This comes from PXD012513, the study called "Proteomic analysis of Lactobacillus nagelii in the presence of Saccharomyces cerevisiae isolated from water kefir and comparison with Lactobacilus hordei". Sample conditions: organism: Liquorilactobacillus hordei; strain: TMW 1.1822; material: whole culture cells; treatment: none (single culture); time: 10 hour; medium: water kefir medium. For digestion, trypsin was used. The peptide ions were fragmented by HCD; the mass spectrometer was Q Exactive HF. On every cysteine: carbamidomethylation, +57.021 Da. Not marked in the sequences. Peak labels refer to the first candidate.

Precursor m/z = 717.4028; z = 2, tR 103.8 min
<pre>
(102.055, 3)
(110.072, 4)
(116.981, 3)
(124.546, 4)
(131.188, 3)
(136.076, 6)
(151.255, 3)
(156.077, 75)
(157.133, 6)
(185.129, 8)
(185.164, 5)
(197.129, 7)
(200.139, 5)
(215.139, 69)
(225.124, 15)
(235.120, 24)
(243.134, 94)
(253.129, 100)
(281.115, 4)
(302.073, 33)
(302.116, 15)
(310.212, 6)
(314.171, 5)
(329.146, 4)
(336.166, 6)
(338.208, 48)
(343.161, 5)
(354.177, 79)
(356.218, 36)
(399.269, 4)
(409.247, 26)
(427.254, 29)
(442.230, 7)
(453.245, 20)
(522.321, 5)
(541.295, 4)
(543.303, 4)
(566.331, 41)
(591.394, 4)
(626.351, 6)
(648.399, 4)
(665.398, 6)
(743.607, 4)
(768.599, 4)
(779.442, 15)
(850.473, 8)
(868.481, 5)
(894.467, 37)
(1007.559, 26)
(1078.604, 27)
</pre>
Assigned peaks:
- 156.08: y1
- 253.13: y2
- 354.18: y3
- 453.25: y4
- 566.33: y5
- 665.40: y6
- 779.44: y7
- 894.47: y8
- 1007.56: y9
- 243.13: b2
- 356.22: b3
- 427.25: b4
- 868.48: b8
- 235.12: y2-H2O
- 336.17: y3-H2O
- 225.12: b2-H2O
- 338.21: b3-H2O
- 409.25: b4-H2O
- 850.47: b8-H2O
- 102.06: a1
- 215.14: a2
- 157.13: LA-CO internal
- 185.13: LA internal
- 329.15: DNV internal
- 343.16: LDN internal
- 442.23: LDNV internal
- 110.07: H immonium
Best match: ELLALDNVLVTPH 99%
PTMs: none
Molecular formula: C65H108N16O20
Precursor mass error: -1.1 ppm
Cleavages seen: 11 of 12
Protein match: Lactate dehydrogenase (BSQ49_06755, A0A3S6QQF8)
Position in protein: 283-295
Observed mass: 1432.791 Da